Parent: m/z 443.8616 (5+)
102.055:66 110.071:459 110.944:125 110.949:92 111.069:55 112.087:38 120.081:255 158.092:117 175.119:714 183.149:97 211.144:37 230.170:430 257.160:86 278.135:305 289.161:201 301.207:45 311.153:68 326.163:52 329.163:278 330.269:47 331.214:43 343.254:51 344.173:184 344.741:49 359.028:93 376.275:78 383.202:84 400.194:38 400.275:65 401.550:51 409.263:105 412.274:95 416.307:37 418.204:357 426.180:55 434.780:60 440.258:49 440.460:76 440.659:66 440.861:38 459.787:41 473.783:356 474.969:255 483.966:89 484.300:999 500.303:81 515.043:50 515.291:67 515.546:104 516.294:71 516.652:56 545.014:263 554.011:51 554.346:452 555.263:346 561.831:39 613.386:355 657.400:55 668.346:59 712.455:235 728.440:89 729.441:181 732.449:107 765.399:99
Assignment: [TMT6plex]-TK[TMT6plex]EEFK[TMT6plex]PIHENR, high
Precursor error: -0.6 ppm
Share of listed intensity explained: 62%
Protein: Cysteine--tRNA ligase (cysS, A0ABX6NER0)
Position in protein: 10-21
Observed mass: 2214.272 Da
Order taken from the database: none
Peaks accounted for:
ion	m/z
E immonium	102.055
H immonium	110.071
R-NH3 immonium	112.087
F immonium	120.081
y1-NH3+	158.092
y1+	175.119
internal PI-CO	183.149
internal PI	211.144
cleaved tag	230.170
y4++	278.135
y2+	289.161
y5-NH3++	326.163
b1+	331.214
b2++	344.741
y6++	383.202
y3-H2O+	400.194
b3++	409.263
y3+	418.204
parent-H2O^5	440.258
parent-NH3^5	440.460
parent-NH3^5 iso1	440.659
parent-NH3^5 iso2	440.861
b4++	473.783
b6+++	484.300
b7+++	516.652
b8+++	554.346
y4+	555.263
y7++	561.831
y5+	668.346
y6+	765.399

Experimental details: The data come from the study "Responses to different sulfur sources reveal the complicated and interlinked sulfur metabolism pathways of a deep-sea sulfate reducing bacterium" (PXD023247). Species sampled: Oceanidesulfovibrio marinus. Protease for the digest: trypsin. These are HCD spectra acquired on Q Exactive Plus.